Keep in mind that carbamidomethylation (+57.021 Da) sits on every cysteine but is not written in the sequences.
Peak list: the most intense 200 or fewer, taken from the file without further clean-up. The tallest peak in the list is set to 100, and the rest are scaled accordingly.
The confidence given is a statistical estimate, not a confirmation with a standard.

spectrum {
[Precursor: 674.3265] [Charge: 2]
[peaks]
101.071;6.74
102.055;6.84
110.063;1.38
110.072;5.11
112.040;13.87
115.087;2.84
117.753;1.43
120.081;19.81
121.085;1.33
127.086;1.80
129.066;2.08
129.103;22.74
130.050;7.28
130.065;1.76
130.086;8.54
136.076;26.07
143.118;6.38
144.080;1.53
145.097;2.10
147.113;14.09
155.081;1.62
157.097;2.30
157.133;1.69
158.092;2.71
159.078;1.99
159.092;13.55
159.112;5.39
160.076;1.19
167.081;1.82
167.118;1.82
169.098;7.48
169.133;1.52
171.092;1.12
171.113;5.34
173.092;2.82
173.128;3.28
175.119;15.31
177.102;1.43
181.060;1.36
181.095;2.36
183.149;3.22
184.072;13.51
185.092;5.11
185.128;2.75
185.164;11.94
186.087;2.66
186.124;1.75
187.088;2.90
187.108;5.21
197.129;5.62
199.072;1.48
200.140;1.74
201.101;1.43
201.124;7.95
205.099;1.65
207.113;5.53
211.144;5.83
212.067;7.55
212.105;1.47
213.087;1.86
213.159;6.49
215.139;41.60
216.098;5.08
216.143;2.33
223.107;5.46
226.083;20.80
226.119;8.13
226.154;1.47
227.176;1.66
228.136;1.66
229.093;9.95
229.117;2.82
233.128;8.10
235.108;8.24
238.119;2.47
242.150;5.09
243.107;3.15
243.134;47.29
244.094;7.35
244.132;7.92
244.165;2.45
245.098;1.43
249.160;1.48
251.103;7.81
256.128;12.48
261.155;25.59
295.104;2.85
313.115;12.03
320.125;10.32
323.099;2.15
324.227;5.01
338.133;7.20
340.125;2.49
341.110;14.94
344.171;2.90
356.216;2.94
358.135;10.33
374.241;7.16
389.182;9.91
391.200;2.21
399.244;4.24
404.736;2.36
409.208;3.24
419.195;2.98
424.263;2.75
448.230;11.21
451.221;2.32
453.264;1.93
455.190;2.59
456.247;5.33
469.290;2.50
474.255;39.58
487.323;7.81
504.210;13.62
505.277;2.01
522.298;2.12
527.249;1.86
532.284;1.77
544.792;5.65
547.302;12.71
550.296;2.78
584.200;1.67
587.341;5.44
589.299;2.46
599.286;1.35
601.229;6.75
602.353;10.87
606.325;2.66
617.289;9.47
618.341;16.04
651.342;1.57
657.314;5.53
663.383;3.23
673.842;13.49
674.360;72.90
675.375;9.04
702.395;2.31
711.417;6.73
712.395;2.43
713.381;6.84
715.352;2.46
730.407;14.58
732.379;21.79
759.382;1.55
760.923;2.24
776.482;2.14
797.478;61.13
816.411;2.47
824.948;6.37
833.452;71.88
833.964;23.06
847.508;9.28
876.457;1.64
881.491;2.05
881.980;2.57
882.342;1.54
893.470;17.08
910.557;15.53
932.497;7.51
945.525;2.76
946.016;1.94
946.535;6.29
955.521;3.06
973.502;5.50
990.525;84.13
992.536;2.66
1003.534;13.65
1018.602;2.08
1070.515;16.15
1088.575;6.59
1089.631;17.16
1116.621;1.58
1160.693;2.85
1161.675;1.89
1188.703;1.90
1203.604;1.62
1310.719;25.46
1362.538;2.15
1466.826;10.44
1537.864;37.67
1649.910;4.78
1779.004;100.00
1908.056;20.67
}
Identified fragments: 101.071: imm Q, 102.055: a1, 129.103: y1-18, 130.050: b1, 130.086: y1-17, 136.076: imm Y, 147.113: y1, 216.098: a2, 226.083: b2-18, 244.094: b2, 244.132: y2-17, 245.098: b2 isotope, 261.155: y2, 340.125: b3-18, 341.110: b3-17, 358.135: b3, 374.241: y3, 389.182: internal PYQ, 455.190: b4, 456.247: internal DLLN, 487.323: y4, 504.210: internal PYQD, 601.229: b5-17, 602.353: y5, 617.289: internal PYQDL, 712.395: y6-18, 713.381: y6-17, 730.407: y6, 876.457: y7-17, 893.470: y7, 973.502: y8-17, 990.525: y8
Candidates: {"[Acetyl]-SNNPYQDLLNK": 0.90}
Mods: acetylation on the N-terminus; Monoisotopic mass: 1346.6466 Da; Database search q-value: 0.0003; From protein: Prohibitin (SMACR_04588, A0A8S9A2J0); Taxon: Sordaria macrospora; Neutral mass: 1346.638 Da

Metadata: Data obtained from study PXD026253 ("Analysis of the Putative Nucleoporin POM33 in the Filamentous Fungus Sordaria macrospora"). Source organism: Sordaria macrospora. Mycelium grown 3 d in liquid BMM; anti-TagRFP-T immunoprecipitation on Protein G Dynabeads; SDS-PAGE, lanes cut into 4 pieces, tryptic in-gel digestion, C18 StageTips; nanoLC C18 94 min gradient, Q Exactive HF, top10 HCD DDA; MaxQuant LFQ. Sample conditions: material: mycelium; medium: biomalt maize medium (BMM), liquid; time: 3 days growth; extract: anti-TagRFP-T pulldown, in-gel tryptic digest. The protease used was trypsin. Data acquired on Q Exactive HF. These are deconvoluted peaks, so an ion of higher charge, the precursor included, can appear at its 1+ m/z.